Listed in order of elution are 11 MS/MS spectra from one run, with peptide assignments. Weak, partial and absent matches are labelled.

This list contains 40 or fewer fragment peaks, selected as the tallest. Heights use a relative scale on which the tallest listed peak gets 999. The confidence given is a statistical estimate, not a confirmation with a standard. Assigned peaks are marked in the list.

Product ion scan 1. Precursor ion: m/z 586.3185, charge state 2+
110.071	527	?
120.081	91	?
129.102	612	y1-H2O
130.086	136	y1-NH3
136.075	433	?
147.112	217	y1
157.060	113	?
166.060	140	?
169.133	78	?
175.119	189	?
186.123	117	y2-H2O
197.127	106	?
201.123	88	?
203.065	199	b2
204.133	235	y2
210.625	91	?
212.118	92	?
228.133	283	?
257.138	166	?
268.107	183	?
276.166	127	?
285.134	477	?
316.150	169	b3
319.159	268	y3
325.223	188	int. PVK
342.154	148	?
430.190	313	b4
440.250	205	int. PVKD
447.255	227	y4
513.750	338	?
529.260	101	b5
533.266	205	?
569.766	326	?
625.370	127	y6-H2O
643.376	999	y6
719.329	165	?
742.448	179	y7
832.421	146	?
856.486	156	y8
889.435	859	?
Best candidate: SDLNVPVKDGK - confident, 99%
Precursor mass error: -1.7 ppm
Further peaks fit a co-eluting peptide: FHGLADQETR (2+, m/z 587.29): y1 175.119, y2 276.166, b2 285.134, b3 342.154, y4 533.266, y6 719.329, y8 889.435

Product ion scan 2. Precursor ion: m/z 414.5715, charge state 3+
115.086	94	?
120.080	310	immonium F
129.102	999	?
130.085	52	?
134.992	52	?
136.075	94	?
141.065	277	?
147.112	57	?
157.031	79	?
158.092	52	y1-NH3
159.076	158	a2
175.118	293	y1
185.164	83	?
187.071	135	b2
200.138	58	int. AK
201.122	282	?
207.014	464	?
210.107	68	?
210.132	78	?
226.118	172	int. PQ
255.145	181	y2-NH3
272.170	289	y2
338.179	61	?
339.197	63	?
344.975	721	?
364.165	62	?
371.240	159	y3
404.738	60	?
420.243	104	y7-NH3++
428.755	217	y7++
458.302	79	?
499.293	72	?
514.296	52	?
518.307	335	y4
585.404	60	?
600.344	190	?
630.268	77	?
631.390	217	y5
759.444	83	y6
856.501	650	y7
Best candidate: ADAKPQLFVPR - confident, 99%
Precursor mass error: -0.1 ppm

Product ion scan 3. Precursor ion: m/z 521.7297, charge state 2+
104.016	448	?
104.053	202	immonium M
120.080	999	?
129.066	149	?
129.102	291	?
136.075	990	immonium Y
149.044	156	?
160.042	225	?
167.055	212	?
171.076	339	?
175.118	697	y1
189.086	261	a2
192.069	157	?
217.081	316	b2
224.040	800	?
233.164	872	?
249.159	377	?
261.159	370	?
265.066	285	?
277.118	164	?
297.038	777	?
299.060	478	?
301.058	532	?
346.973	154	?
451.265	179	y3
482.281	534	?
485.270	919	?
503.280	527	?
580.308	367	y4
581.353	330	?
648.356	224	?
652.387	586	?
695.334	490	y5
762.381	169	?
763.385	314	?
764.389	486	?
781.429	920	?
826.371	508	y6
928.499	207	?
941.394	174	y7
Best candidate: TDMDEYIR - confident, 99%
Precursor mass error: +1.1 ppm
Further peaks fit a co-eluting peptide: LFEAVGLHR (2+, m/z 521.30): b2 261.159, y4 482.281, y5 581.353, y6 652.387, y7 781.429, y8 928.499

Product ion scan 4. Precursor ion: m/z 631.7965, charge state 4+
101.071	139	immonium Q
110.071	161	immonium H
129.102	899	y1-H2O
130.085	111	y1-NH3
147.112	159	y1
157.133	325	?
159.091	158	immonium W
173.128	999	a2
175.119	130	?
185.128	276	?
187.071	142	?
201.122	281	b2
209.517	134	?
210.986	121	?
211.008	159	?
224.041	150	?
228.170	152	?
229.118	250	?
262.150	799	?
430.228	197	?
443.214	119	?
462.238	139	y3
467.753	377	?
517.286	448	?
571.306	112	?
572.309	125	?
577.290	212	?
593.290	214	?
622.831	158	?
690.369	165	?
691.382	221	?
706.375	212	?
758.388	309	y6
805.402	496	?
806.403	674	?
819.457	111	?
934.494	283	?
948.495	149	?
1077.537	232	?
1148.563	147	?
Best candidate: TVDALQFHEEHGEVC[+71.0371]PAQWEK - possible, 60%; else other - possible, 40%
Further peaks fit a co-eluting peptide: LAEEIIYGPEK (2+, m/z 631.34): b2 185.128, y4 430.228, b4 443.214, y5 593.290, y6 706.375, y7 819.457

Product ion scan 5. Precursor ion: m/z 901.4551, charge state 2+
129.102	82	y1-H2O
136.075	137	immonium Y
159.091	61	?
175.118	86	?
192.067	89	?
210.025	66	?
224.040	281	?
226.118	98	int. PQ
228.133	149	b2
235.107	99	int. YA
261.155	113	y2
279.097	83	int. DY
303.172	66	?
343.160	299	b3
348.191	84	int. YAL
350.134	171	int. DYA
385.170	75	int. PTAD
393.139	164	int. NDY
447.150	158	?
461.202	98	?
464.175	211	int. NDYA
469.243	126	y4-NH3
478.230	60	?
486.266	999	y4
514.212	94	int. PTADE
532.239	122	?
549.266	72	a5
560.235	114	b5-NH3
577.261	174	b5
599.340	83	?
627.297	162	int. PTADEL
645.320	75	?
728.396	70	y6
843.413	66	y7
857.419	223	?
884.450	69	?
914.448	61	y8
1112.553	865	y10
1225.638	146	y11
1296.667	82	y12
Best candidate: LNDYALPTADELPQNK - confident, 99%
Precursor mass error: +3.5 ppm

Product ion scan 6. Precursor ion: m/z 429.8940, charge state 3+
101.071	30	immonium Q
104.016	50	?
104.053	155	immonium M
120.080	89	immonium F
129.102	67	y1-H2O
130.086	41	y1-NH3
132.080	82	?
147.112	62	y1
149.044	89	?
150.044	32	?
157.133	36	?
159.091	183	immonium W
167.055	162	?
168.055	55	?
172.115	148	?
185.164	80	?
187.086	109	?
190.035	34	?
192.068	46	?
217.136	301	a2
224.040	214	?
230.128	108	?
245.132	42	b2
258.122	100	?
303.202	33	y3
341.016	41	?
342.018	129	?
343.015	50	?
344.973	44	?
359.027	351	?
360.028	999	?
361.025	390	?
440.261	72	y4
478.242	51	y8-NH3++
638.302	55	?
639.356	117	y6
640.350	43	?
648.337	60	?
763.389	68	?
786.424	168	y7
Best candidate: MLAWFAQHGVK - confident, 99%
Precursor mass error: +0.6 ppm

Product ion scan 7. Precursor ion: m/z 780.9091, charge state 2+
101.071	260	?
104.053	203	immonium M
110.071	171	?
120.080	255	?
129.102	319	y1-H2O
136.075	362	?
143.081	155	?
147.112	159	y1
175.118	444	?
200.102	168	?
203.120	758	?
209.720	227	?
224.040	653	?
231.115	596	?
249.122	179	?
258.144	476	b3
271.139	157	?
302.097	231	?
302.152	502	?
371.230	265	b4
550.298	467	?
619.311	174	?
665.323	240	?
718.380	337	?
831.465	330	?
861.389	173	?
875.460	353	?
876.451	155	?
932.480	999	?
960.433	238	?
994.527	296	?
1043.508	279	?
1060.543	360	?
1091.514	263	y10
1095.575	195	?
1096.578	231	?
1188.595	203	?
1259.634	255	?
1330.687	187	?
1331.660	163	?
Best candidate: SGLLVMVNADNNSVK - probable, 90%
Precursor mass error: +3.8 ppm

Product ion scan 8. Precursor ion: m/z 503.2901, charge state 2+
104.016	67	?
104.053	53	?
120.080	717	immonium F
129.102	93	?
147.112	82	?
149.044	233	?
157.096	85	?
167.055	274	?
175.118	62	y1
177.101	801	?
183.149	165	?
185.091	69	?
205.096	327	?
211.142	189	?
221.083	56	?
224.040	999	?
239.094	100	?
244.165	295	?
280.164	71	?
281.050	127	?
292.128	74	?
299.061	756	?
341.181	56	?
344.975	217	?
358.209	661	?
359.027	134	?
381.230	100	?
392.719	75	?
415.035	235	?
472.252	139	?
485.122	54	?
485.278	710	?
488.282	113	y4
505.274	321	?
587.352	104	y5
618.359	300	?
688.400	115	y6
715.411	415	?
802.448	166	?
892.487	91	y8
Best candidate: LGFTVAIER - probable, 90%
Precursor mass error: +0.2 ppm

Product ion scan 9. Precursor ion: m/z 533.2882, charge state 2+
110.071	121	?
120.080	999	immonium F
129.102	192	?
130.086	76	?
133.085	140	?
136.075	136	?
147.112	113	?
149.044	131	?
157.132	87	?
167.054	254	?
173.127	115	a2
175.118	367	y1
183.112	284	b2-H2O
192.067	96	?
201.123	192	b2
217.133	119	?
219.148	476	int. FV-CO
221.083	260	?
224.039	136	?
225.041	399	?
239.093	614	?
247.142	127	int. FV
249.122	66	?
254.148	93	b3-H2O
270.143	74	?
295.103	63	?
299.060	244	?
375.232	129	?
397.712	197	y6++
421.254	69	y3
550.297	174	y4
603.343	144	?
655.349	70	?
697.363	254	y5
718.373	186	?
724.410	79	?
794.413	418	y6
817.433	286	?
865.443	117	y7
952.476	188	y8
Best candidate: LSAPFEFVR - confident, 99%
Precursor mass error: -3.4 ppm

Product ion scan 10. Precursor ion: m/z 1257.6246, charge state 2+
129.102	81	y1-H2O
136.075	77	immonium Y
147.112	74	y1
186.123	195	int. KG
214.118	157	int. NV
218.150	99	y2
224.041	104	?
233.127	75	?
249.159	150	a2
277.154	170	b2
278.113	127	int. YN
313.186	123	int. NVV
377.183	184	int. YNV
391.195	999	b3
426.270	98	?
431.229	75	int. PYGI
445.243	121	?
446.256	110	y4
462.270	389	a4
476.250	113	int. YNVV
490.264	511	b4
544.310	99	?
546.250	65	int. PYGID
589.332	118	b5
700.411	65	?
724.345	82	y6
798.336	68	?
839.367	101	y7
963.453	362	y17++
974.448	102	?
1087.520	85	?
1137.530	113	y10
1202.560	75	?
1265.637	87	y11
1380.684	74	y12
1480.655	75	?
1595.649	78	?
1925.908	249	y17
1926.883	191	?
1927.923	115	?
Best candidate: LYNVVPYGIDDKGQIDYDDLAK - confident, 99%
Precursor mass error: +0.8 ppm

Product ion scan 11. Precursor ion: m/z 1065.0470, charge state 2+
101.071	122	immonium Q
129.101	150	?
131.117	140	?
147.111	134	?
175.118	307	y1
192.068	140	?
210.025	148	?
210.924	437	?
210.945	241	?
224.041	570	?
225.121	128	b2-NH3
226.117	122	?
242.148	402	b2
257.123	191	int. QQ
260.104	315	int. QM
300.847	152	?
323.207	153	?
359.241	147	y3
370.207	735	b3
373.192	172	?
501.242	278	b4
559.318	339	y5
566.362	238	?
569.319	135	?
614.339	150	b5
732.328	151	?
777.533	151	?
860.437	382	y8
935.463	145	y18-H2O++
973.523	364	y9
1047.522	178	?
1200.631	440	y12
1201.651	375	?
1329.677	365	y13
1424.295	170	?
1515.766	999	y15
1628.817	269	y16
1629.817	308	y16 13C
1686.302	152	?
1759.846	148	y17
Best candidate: LQQMIGEEGGLLSVDEAIAR - confident, 99%
Precursor mass error: -1.9 ppm

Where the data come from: The digest was prepared with trypsin. Instrument used: Q Exactive HF.